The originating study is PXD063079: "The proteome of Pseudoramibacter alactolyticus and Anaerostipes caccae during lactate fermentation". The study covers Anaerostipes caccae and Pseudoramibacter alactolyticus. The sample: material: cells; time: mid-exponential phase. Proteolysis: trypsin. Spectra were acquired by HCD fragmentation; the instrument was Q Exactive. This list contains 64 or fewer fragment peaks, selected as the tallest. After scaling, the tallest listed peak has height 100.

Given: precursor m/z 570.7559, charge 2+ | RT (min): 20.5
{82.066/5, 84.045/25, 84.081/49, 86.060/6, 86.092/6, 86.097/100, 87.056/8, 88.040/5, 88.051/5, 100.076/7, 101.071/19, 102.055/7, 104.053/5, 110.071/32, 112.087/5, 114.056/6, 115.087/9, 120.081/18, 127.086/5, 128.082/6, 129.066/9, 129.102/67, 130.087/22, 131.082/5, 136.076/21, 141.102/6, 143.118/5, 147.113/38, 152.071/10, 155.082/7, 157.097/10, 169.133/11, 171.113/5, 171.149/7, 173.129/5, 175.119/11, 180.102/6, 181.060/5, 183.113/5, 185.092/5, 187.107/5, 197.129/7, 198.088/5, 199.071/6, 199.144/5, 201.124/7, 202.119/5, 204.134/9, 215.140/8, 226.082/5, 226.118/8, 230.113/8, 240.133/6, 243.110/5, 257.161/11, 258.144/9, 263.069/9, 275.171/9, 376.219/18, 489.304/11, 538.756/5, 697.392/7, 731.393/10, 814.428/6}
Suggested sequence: M(ox)DM(ox)NQLTQK, near certain
Modifications: oxidation on M1 and oxidation on M3; Explained intensity: 54%; Bond coverage: 5 of 8; Source protein: Chaperone protein ClpB (clpB, E6MFS1); Taxon: Pseudoramibacter alactolyticus; Precursor neutral mass: 1139.497 Da
Ion assignments: 147.113 = y1 | 275.171 = y2 | 376.219 = y3 | 489.304 = y4 | 263.069 = b2 | 129.102 = y1-H2O | 130.087 = y1-NH3 | 257.161 = y2-H2O | 258.144 = y2-NH3 | 199.071 = b2-CH4SO | 538.756 = parent-CH4SO^2+ | 84.045 = immonium Q-NH3 | 84.081 = immonium K-NH3 | 86.097 = immonium L/I | 87.056 = immonium N | 88.040 = immonium D | 101.071 = immonium Q | 104.053 = immonium M